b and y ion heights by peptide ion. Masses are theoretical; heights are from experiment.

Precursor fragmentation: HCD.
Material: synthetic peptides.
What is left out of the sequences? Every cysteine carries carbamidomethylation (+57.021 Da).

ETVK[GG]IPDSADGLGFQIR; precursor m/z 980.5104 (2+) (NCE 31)
175.119; 30 = y1
231.098; 30 = b2
288.203; 10 = y2
330.166; 10 = b3
416.262; 20 = y3
453.246; 20 = y8 2+
572.304; 80 = b4
620.352; 40 = y5
638.320; 30 = y12 2+
685.388; 110 = b5
694.862; 10 = y13 2+
790.457; 200 = y7
815.931; 10 = y14 2+
905.484; 30 = y8
976.521; 20 = y9
1063.553; 110 = y10
1178.580; 30 = y11
1275.633; 999 = y12
1388.717; 120 = y13
1630.855; 20 = y14

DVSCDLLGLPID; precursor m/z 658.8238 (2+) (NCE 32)
134.045; 30 = y1
215.103; 70 = b2
247.129; 100 = y2
302.135; 30 = b3
344.182; 999 = y3
457.266; 30 = y4
462.165; 30 = b4
577.192; 40 = b5
627.371; 20 = y6
690.276; 60 = b6
803.360; 30 = b7
860.382; 150 = b8
973.466; 80 = b9

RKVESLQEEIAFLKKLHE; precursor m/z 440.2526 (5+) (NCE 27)
148.060; 61 = y1
281.168; 20 = b7 3+
285.119; 101 = y2
300.677; 40 = b5 2+
324.182; 20 = b8 3+
327.700; 20 = y5 2+
329.199; 20 = y8 3+
357.219; 353 = b6 2+
366.894; 61 = y9 3+
384.242; 121 = y6 2+
398.203; 30 = y3
421.248; 232 = b7 2+
457.777; 313 = y7 2+
485.769; 293 = b8 2+
493.295; 999 = y8 2+
513.314; 91 = b4
526.298; 71 = y4
549.837; 747 = y9 2+
600.346; 40 = b5
614.358; 282 = y10 2+
654.393; 111 = y5
678.880; 172 = y11 2+
713.430; 30 = b6
767.477; 111 = y6
914.546; 50 = y7
985.583; 20 = y8

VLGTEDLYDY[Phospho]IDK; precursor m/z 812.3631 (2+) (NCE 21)
147.113; 160 = y1
213.160; 719 = b2
262.140; 140 = y2
270.181; 120 = b3
371.229; 200 = b4
375.224; 50 = y3
500.271; 170 = b5
615.298; 170 = b6
618.253; 200 = y4
677.776; 60 = y10 2+
706.287; 779 = y11 2+
728.383; 190 = b7
733.280; 350 = y5
762.829; 569 = y12 2+
891.446; 100 = b8
896.344; 559 = y6
1006.473; 70 = b9
1009.428; 210 = y7
1124.455; 480 = y8
1253.497; 240 = y9
1354.545; 140 = y10
1411.567; 999 = y11
1477.613; 70 = b12

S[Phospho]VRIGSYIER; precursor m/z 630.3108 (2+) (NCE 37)
175.119; 450 = y1
304.162; 40 = y2
417.246; 20 = y3
497.277; 110 = y8 2+
546.812; 999 = y9 2+
580.309; 40 = y4
667.341; 70 = y5
724.362; 380 = y6
837.446; 440 = y7

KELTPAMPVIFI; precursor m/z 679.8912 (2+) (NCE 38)
132.102; 120 = y1
258.145; 70 = b2
279.170; 639 = y2
371.229; 60 = b3
392.254; 20 = y3
434.733; 90 = b8 2+
472.277; 140 = b4
588.376; 30 = y5
640.366; 280 = b6
771.407; 999 = b7
868.460; 50 = b8
967.528; 549 = b9
1080.612; 170 = b10